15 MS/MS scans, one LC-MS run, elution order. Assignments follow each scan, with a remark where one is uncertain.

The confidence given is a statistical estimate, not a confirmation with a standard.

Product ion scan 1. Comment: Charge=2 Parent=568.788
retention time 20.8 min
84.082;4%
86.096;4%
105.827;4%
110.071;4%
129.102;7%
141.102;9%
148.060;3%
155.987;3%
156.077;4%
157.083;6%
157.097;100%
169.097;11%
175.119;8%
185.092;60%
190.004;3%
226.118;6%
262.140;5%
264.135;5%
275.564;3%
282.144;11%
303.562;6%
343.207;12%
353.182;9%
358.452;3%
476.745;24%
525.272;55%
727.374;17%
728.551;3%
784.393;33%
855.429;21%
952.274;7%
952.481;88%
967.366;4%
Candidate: SPPAGPTRPGAE (prob. 0.99)
Matched intensity: 83%; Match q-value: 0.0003
Fragment matches: y1 +E at 148.060; y7 at 727.374; y8 +G at 784.393; y9 +A at 855.429; y10 +P at 952.481; y10(2+) at 476.745; y11(2+) +P at 525.272; b2 +SP at 185.092; b3 +P at 282.144; b4 +A at 353.182; b3-H2O at 264.135; a2 at 157.097; PA-CO internal at 141.102; PA internal at 169.097; PAG internal at 226.118

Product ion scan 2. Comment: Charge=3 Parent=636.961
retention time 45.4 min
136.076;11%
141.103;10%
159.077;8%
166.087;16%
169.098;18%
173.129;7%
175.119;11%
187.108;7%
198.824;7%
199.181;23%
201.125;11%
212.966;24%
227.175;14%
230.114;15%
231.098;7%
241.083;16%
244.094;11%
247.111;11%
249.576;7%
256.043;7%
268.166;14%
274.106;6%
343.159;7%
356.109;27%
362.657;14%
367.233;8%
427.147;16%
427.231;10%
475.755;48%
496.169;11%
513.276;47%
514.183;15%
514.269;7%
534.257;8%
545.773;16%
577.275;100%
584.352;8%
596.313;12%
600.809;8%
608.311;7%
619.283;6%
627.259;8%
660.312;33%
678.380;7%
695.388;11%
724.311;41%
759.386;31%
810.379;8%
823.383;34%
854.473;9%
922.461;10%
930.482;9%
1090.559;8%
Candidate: EEDASLSSPAVVM[Oxidation]PTM[Oxidation]GR (prob. 0.90)
Matched intensity: 63%; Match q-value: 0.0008
Fragment matches: y1 +R at 175.119; y5 at 577.275; y6 +M[Oxidation] at 724.311; y6(2+) at 362.657; y7 +V at 823.383; y8 +V at 922.461; y10(2+) +PA at 545.773; y5-CH4SO at 513.276; y6-CH4SO at 660.312; y15-H2O(2+) at 759.386; b2-H2O at 241.083; b3-H2O at 356.109; b4-H2O at 427.147; b5-H2O at 514.183; b6-H2O at 627.259; a2 at 231.098; PA-CO internal at 141.103; AS internal at 159.077; PA internal at 169.098; SL-CO internal at 173.129; SL internal at 201.125; VM[Oxidation] internal at 247.111; PAV internal at 268.166; DAS internal at 274.106; SSPA internal at 343.159; PAVV internal at 367.233; PAVVM[Oxidation] internal at 514.269

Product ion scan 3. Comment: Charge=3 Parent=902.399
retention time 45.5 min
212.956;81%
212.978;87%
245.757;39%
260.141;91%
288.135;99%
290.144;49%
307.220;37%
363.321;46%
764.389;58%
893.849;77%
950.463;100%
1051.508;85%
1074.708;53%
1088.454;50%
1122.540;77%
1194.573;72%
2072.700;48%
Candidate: TWQDC[Propionamide]DYKDSAQAATGEC[Propionamide]TATVAK (prob. 0.60) or something else (prob. 0.40)
Fragment matches: y7 at 764.389; y9 +GE at 950.463; y10 +T at 1051.508; y11 +A at 1122.540; b2 +TW at 288.135; a2 at 260.141

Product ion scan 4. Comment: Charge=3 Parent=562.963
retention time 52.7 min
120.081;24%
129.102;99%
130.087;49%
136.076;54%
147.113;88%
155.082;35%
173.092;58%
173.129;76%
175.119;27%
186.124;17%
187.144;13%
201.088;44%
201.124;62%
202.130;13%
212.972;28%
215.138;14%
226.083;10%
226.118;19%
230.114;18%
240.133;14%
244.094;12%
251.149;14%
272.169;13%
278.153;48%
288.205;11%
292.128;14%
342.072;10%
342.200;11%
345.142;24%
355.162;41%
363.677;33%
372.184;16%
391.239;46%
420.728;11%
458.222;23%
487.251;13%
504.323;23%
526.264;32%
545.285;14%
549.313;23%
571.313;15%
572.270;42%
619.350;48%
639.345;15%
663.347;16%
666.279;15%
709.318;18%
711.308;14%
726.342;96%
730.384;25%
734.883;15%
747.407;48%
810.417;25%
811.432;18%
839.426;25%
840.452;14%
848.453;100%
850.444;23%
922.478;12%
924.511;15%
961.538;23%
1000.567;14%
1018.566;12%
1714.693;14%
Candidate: AEKENPGLTQDIIMK (prob. 0.99)
Matched intensity: 65%; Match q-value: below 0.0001
Fragment matches: y1 +K at 147.113; y2 +M at 278.153; y3 +I at 391.239; y4 +I at 504.323; y5 +D at 619.350; y6 +Q at 747.407; y7 +T at 848.453; y8 +L at 961.538; y9 +G at 1018.566; b2 +AE at 201.088; b4 +KE at 458.222; b5 +N at 572.270; b7 +PG at 726.342; b7(2+) at 363.677; b8 +L at 839.426; y1-H2O at 129.102; y1-NH3 at 130.087; y6-NH3 at 730.384; y10-H2O(2+) at 549.313; b7-NH3 at 709.318; b7-NH3(2+) at 355.162; b10-NH3(2+) at 526.264; a2 at 173.092; a8 at 811.432; PG internal at 155.082; LT-CO internal at 187.144; LT internal at 215.138; EN-H2O internal at 226.083; TQ internal at 230.114; EN internal at 244.094; DII internal at 342.200; TQD internal at 345.142

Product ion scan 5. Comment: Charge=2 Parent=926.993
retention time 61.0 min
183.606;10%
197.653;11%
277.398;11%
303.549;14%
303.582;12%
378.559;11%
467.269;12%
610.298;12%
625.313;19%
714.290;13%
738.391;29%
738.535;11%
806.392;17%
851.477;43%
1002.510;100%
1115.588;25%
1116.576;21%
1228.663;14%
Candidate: LKDHMLIPVSNSELEK (prob. 0.90)
Matched intensity: 64%; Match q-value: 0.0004
Fragment matches: y7 at 806.392; y9 +PV at 1002.510; y10 +I at 1115.588; y11 +L at 1228.663; b5 at 625.313; b6 +L at 738.391; b7 +I at 851.477

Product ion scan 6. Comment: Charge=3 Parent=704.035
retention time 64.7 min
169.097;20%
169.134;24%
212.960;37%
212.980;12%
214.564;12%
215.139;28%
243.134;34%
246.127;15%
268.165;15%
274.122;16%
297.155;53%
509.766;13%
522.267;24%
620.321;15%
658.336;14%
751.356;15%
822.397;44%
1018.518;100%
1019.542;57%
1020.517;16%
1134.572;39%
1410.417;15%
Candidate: LEVAASPGAPAQPVAMSLSADK (prob. 0.60) or something else (prob. 0.40)
Fragment matches: y6 at 620.321; y7 +M at 751.356; y8 +A at 822.397; y10 +PV at 1018.518; y10(2+) at 509.766; b2 +LE at 243.134; a2 at 215.139; AP internal at 169.097; PVA internal at 268.165; PAQ internal at 297.155; PGAPAQ internal at 522.267

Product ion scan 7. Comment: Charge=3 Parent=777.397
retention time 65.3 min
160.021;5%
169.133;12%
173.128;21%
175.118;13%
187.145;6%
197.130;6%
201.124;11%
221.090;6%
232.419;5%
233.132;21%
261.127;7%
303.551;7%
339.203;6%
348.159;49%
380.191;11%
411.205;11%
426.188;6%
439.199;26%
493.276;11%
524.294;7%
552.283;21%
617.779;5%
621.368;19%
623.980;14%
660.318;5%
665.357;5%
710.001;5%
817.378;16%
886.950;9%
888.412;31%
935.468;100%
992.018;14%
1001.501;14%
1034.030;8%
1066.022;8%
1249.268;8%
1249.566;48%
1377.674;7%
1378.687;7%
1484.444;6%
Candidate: TVM[Oxidation]IPGPQLKPGEEYEELQR (prob. 0.90)
Matched intensity: 59%; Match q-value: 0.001
Fragment matches: y1 +R at 175.118; y10 at 1249.566; y11 +K at 1377.674; y15(2+) at 886.950; y16(2+) +P at 935.468; y17(2+) +I at 992.018; b2 +TV at 201.124; b3 +M[Oxidation] at 348.159; a2 at 173.128; M[Oxidation]I-CO internal at 233.132; M[Oxidation]I internal at 261.127; PQL internal at 339.203; PGPQ internal at 380.191; PGPQL internal at 493.276; PGPQLK internal at 621.368; y11+i at 1378.687

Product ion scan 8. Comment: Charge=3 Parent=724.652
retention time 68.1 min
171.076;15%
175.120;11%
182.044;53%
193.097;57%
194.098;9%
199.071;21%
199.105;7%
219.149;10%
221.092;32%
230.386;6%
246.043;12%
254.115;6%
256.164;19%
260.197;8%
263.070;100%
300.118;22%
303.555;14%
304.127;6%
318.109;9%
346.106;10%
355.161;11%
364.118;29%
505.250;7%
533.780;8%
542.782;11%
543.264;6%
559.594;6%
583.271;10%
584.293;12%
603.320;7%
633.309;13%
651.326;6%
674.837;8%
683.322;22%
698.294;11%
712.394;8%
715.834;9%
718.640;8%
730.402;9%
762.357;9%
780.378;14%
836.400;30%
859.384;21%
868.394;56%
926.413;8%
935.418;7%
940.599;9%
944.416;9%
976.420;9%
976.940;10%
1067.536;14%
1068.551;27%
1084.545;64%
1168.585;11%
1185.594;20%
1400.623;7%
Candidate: GYTDPDTGHTM[Oxidation]SLFQAMQR (prob. 0.90)
Matched intensity: 32%; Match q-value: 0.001
Fragment matches: y1 +R at 175.120; y4 +AMQ at 505.250; y5 +Q at 633.309; y6 +F at 780.378; y11(2+) at 683.322; y13(2+) +TG at 762.357; y15(2+) +PD at 868.394; y17(2+) +TD at 976.420; b2 +GY at 221.092; y11-CH4SO(2+) at 651.326; y15-CH4SO(2+) at 836.400; y15-H2O(2+) at 859.384; b3-H2O at 304.127; a2 at 193.097; prec-H2O(3+) at 718.640; a2+i at 194.098

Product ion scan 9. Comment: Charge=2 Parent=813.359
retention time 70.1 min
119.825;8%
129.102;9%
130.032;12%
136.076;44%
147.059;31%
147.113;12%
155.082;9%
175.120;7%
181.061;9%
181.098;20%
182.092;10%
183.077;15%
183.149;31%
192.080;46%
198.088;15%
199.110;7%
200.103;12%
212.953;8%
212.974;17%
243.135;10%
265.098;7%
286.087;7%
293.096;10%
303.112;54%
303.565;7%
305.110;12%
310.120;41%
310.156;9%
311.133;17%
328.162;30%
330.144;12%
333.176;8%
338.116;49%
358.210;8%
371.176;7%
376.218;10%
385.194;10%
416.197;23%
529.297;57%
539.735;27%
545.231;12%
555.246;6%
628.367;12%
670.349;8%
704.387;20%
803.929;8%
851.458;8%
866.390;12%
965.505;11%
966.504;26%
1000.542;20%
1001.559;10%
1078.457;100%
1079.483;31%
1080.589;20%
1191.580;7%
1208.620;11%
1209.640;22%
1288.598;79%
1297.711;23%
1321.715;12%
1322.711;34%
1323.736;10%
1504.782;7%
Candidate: YC[Propionamide]PIPDMLC[Propionamide]ESGR (prob. 0.90)
Matched intensity: 29%; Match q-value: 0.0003
Fragment matches: y1 +R at 175.120; y7 at 866.390; y9 +PD at 1078.457; y9(2+) at 539.735; y11 +PI at 1288.598; b2 +YC[Propionamide] at 338.116; a2 at 310.120; imm(Y) at 136.076
Apparently also in the isolation window: C[Propionamide]QLEINFNTLQTK, charge 2, m/z 811.91; its peaks: y1 at 147.113; b2 at 303.112; y3 at 376.218; b3 at 416.197; y7 at 851.458; y8 at 965.505

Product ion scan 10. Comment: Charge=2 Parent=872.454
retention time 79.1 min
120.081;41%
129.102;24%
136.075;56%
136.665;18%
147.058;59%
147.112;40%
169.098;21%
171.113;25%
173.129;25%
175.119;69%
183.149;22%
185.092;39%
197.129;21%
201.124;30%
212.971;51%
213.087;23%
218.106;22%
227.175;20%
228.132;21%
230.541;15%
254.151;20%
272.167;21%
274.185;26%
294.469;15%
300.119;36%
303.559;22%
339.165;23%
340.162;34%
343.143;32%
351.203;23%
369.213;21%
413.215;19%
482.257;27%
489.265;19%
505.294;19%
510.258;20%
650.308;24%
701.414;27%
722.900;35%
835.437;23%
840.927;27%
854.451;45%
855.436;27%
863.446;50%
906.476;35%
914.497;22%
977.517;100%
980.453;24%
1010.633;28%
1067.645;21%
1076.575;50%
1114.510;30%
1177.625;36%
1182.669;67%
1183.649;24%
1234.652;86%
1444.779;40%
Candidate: SPDPLGTVAAQSLNFAR (prob. 0.99)
Matched intensity: 41%; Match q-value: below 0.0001
Fragment matches: y1 +R at 175.119; y7 at 835.437; y8 +A at 906.476; y9 +A at 977.517; y9(2+) at 489.265; y10 +V at 1076.575; y11 +T at 1177.625; y12 +G at 1234.652; y14 +PL at 1444.779; y14(2+) at 722.900; b2 +SP at 185.092; b3 +D at 300.119; b5 +PL at 510.258; b7-H2O at 650.308; a5 at 482.257; prec-H2O(2+) at 863.446; PLGT internal at 369.213; imm(F) at 120.081

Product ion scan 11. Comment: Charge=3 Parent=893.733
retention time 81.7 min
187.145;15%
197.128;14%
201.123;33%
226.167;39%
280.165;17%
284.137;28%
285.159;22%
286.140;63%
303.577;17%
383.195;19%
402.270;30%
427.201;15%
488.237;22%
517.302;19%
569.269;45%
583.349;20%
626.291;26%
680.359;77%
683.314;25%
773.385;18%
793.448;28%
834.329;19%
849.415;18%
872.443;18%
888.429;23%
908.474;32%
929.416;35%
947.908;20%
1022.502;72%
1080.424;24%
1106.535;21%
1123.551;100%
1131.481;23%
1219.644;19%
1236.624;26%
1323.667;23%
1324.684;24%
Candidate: VADPWGGSYM[Oxidation]M[Oxidation]ESLTNDIYDAALK (prob. 0.99)
Matched intensity: 63%; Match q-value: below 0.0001
Fragment matches: y4 at 402.270; y5 +D at 517.302; y6 +Y at 680.359; y7 +I at 793.448; y8 +D at 908.474; y9 +N at 1022.502; y10 +T at 1123.551; y11 +L at 1236.624; y12 +S at 1323.667; b3 +VAD at 286.140; b4 +P at 383.195; b5 +W at 569.269; b6 +G at 626.291; b7 +G at 683.314; y10-NH3 at 1106.535; y11-NH3 at 1219.644; SL internal at 201.123; PW internal at 284.137

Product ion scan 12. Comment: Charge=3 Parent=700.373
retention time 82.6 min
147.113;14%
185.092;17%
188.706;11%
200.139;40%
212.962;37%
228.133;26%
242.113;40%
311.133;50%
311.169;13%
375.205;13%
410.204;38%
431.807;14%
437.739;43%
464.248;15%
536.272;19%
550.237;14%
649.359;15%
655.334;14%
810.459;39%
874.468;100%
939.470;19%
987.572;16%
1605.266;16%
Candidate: [Acetyl]-AQSVNITELNLPQLEM[Oxidation]LK (prob. 0.90)
Matched intensity: 64%; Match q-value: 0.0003
Fragment matches: y1 +K at 147.113; y4 +EM[Oxidation]L at 536.272; y5 +L at 649.359; y7 +PQ at 874.468; y7(2+) at 437.739; b2 +[Acetyl]-AQ at 242.113; b6 at 655.334; b3-H2O at 311.133; b4-H2O at 410.204; NI-CO internal at 200.139; NI internal at 228.133

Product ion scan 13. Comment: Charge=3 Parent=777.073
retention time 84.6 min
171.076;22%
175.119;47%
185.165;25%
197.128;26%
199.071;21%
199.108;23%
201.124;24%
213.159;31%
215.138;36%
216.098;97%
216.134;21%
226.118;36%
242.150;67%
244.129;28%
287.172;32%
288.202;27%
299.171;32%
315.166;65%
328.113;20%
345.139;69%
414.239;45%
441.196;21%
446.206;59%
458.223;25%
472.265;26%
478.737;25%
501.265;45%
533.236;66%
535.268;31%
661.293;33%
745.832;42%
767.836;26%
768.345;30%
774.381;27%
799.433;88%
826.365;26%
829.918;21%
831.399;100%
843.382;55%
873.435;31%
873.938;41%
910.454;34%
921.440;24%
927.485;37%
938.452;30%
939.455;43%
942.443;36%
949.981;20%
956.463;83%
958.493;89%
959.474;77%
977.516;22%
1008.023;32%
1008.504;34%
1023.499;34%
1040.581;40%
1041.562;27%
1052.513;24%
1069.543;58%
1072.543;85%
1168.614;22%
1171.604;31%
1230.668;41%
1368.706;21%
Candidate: VSGAVGLSYGAHSNLC[Propionamide]INQIVR (prob. 0.90)
Matched intensity: 28%; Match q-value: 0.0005
Fragment matches: y1 +R at 175.119; y10 at 1230.668; y14(2+) at 829.918; y15(2+) +S at 873.435; y17(2+) +GL at 958.493; y18(2+) +V at 1008.023; b3 +VSG at 244.129; b4 +A at 315.166; b5 +V at 414.239; y17-NH3(2+) at 949.981; b3-H2O at 226.118; b21-NH3(2+) at 1069.543; a3 at 216.134; a4 at 287.172; SGA internal at 216.098; y15(2+)+i at 873.938

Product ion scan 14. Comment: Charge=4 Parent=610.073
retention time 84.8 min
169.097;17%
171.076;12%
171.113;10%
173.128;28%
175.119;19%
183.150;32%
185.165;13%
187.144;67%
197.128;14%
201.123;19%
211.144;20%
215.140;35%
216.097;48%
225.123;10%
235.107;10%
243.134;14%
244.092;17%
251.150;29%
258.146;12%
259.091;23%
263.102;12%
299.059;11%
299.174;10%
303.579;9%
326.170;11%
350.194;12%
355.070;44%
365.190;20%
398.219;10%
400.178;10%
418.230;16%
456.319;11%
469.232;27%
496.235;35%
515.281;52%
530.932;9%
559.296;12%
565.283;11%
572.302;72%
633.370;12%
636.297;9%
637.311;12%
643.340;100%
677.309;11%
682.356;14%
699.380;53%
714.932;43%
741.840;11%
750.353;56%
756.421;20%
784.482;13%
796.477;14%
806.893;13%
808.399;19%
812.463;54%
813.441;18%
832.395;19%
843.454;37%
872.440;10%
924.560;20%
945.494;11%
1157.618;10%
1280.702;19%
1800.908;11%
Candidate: KLASQGNLPLEEWQSLAGPPSSK (prob. 0.90)
Matched intensity: 35%; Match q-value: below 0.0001
Fragment matches: y4 at 418.230; y5 +P at 515.281; y5(2+) at 258.146; y6 +G at 572.302; y7 +A at 643.340; y8 +L at 756.421; y9 +S at 843.454; y11 +WQ at 1157.618; b7 at 699.380; b7(2+) at 350.194; b8 +L at 812.463; b12 at 1280.702; b7-NH3 at 682.356; b8-NH3(2+) at 398.219; PLEE internal at 469.232

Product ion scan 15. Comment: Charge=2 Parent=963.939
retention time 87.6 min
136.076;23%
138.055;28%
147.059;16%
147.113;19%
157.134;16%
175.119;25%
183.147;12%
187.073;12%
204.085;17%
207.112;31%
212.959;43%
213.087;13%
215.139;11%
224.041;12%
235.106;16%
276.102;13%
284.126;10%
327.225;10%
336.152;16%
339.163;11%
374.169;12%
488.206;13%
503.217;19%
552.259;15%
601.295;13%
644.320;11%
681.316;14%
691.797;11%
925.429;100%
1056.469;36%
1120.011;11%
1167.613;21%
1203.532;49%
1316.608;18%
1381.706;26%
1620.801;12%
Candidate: SFTC[Propionamide]TLFMPFEEFEK (prob. 0.99)
Matched intensity: 46%; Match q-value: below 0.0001
Fragment matches: y1 +K at 147.113; y4 +EFE at 552.259; y5 +E at 681.316; y7 +PF at 925.429; y8 +M at 1056.469; y9 +F at 1203.532; y10 +L at 1316.608; b2 +SF at 235.106; b3 +T at 336.152; a2 at 207.112; TL internal at 215.139; PFE internal at 374.169

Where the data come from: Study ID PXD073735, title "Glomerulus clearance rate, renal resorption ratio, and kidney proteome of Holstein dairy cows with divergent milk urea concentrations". The biological material was derived from Bos taurus. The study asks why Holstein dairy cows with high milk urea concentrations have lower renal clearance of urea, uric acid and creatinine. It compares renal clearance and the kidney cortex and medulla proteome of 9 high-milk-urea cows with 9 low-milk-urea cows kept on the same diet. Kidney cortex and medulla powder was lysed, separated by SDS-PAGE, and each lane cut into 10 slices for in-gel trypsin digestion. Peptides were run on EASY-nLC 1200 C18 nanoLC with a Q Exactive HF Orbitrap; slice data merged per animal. Sample details: strain: German Holstein; material: kidney cortex and medulla; medium: total mixed ration, 15% crude protein. Protein cleavage by trypsin. Data were collected on Q Exactive HF.